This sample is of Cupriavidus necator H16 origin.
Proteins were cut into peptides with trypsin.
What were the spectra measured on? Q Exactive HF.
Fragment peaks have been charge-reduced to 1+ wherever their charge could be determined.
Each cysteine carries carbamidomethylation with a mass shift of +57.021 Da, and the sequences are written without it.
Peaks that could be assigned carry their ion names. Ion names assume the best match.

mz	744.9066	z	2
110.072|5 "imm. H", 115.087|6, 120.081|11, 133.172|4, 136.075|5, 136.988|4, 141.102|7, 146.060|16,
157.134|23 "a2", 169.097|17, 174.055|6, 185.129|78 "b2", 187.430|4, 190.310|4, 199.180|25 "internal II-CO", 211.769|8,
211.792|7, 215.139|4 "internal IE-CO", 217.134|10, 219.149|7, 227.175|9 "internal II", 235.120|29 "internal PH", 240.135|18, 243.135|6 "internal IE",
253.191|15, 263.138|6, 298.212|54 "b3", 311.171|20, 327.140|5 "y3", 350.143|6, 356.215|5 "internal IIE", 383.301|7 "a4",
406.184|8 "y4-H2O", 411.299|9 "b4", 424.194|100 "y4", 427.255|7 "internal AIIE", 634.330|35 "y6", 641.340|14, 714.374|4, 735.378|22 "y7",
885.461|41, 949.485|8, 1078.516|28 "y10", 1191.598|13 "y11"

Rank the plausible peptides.
IAIIEDVTPIPHNG
Probability correct: 0.99

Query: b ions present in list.
b2, b3 and b4.

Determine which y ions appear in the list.
y3, y4, y6, y7, y10 and y11.

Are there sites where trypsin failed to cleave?
No missed cleavages.